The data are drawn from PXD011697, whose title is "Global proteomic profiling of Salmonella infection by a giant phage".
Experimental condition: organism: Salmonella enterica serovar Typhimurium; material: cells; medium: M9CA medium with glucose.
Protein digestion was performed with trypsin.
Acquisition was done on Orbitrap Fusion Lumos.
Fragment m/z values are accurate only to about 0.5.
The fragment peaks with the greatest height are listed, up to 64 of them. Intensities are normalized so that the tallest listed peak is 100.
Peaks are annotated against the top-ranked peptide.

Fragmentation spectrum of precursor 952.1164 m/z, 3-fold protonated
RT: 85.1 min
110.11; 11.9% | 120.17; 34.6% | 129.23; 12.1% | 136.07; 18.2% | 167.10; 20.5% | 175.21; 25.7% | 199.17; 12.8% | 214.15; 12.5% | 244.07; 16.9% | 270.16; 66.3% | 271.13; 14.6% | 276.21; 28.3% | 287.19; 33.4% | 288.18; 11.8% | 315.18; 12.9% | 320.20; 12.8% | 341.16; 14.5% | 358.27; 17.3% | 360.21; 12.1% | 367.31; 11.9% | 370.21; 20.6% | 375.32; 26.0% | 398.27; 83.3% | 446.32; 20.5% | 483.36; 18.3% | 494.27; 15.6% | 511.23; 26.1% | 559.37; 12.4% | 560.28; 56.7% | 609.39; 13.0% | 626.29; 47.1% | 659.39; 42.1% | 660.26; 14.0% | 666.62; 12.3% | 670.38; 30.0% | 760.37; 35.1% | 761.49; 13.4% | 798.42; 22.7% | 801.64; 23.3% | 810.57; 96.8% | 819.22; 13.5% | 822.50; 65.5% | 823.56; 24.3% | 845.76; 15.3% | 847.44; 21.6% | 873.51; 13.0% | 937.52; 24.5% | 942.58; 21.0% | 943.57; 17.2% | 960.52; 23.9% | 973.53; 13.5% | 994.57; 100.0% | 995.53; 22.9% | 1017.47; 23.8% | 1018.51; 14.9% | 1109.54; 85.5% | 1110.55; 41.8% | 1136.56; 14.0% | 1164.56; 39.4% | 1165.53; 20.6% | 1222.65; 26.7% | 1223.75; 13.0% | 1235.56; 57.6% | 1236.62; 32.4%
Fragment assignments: 175.21 (y1), 276.21 (y2), 375.32 (y3), 446.32 (y4), 560.28 (y5), 659.39 (y6), 822.50 (y7), 937.52 (y8), 994.57 (y9), 1109.54 (y10), 1222.65 (y11), 810.57 (y15(2+)), 320.20 (b3), 760.37 (b6), 847.44 (b7), 960.52 (b8), 1017.47 (b9), 1164.56 (b10), 1235.56 (b11), 873.51 (b16(2+)), 358.27 (y3-NH3), 942.58 (b8-H2O), 845.76 (y16(2+) or y23(3+)), 120.17 (immonium F), 136.07 (immonium Y), 660.26 (y6 isotope), 761.49 (b6 isotope), 823.56 (y7 isotope), 995.53 (y9 isotope), 1018.51 (b9 isotope), 1110.55 (y10 isotope), 1165.53 (b10 isotope), 1223.75 (y11 isotope), 1236.62 (b11 isotope)
Best hit: FDGFVH[Carbamidomethyl]SIGFAPGDQLDGDYVNAVTR - 55% / FD[Carbamidomethyl]GFVHSIGFAPGDQLDGDYVNAVTR - 10% / another sequence or form - 35%
Precursor neutral mass: 2853.327 Da